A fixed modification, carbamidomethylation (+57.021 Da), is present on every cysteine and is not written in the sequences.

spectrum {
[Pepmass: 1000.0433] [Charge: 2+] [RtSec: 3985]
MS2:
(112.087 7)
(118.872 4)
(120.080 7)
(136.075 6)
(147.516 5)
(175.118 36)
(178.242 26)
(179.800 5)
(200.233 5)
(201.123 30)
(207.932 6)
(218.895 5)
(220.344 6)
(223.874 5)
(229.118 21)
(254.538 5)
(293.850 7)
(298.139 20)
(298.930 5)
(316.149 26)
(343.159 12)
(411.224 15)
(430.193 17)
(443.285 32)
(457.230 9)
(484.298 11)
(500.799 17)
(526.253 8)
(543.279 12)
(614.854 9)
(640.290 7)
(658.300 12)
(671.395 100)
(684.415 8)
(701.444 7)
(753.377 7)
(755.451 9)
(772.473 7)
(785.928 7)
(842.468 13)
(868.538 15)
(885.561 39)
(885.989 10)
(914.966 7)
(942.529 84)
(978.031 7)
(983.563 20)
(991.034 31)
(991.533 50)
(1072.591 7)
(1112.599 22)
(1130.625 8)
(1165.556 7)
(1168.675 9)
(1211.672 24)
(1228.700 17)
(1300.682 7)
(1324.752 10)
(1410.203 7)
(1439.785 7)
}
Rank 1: DLSLNDIVEDIATVVARR
Match probability: 99%
Modified residues: none; Molecular formula: C85H147N25O30; Precursor error: -1.3 ppm; Matched intensity: 80%; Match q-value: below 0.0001; Source protein: Pyrophosphate--fructose 6-phosphate 1-phosphotransferase (pfp, A0A2M8TLD3); Observed mass: 1998.072 Da
Fragment annotation: {"y12++": 671.395, "y17++": 942.529, "prec-NH3++": 991.533, "y8+": 885.561, "y1+": 175.118, "prec-H2O++": 991.034, "a2+": 201.123, "b3+": 316.149, "y11-NH3+": 1211.672, "y10-NH3+": 1112.599, "b2+": 229.118, "b3-H2O+": 298.139, "y9-NH3+": 983.563, "y11+": 1228.700, "int SLND": 430.193, "y9++": 500.799, "y8-NH3+": 868.538, "b4-H2O+": 411.224, "y15++": 842.468, "b6+": 658.300, "b5+": 543.279, "int LND": 343.159, "y4-NH3+": 484.298, "y16++": 885.989, "y12-NH3+": 1324.752, "int DIVE": 457.230, "y11++": 614.854, "y7-NH3+": 755.451, "y6-NH3+": 684.415, "b5-NH3+": 526.253, "y14++": 785.928, "imm(R-NH3)": 112.087, "y13-NH3+": 1439.785, "y6+": 701.444, "b7-H2O+": 753.377, "y7+": 772.473, "b6-H2O+": 640.290}

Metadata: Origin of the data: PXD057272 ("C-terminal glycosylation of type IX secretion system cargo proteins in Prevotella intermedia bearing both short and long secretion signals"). The biological material was derived from Prevotella intermedia ATCC 25611 = DSM 20706. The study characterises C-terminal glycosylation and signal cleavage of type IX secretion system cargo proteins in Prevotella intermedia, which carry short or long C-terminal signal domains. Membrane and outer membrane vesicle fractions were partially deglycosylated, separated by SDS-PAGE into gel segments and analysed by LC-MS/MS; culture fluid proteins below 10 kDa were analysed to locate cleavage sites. Sample conditions: strain: ATCC 25611; medium: brain-heart infusion and tryptic soy broth with hemin, vitamin K and cysteine; time: 24 h growth. Enzyme: trypsin. For these measurements the instrument was Orbitrap Fusion Lumos.